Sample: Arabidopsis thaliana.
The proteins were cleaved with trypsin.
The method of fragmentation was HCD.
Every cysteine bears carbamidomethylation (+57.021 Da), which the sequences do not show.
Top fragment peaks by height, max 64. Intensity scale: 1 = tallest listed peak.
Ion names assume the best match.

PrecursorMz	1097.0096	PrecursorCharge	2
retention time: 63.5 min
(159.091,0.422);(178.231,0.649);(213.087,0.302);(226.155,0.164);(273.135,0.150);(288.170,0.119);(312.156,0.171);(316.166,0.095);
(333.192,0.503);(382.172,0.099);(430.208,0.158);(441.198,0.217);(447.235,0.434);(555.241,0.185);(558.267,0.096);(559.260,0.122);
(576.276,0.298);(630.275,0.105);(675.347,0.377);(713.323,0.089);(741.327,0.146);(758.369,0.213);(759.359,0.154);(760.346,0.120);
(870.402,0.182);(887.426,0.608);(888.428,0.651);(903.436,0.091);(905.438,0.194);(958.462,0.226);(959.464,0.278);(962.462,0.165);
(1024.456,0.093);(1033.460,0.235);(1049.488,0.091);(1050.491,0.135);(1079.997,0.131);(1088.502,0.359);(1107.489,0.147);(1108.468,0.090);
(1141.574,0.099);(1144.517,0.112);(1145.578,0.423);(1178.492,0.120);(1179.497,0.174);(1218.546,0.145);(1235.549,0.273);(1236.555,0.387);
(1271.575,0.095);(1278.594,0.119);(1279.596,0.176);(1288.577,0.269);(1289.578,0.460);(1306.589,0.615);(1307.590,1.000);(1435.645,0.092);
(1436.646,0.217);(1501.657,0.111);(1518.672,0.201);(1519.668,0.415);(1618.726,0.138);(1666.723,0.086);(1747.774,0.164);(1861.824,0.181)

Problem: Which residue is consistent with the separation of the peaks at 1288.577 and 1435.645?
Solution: That is a gap of 147.068, so it matches phenylalanine (F) (residue mass 147.068).

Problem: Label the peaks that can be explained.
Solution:
  333.192 y2
  447.235 y3
  576.276 y4
  675.347 y5
  887.426 y7
  958.462 y8
  1144.517 y10
  1288.577 y12
  1435.645 y13
  226.155 b2
  758.369 b8
  905.438 b9
  962.462 b10
  1049.488 b11
  1235.549 b13
  1306.589 b14
  1518.672 b16
  316.166 y2-NH3
  430.208 y3-NH3
  558.267 y4-H2O
  870.402 y7-NH3
  1024.456 y20-NH3²⁺
  1501.657 b16-NH3
  1278.594 a14
  1088.502 parent-NH3²⁺
  213.087 int(PD)
  312.156 int(PDV)
  441.198 int(PDVE)
  555.241 int(PDVEN)
  159.091 imm. W
  888.428 y7+i
  1236.555 b13+i
  1279.596 a14+i

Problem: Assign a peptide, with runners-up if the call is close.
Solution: KPGSGTTEFGSGEAPDVENWK
Est. probability: 99%
Not ruled out: none in contention

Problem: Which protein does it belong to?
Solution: Protein HIRA (HIRA, Q9LXN4), residues 96 to 116 (not unique: other genes encoding it, 1).

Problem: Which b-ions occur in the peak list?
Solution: b2, b8, b9, b10, b11, b13, b14 and b16.

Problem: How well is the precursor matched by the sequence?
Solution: The mass error is +1.1 ppm, as the calculated m/z is 1097.0084.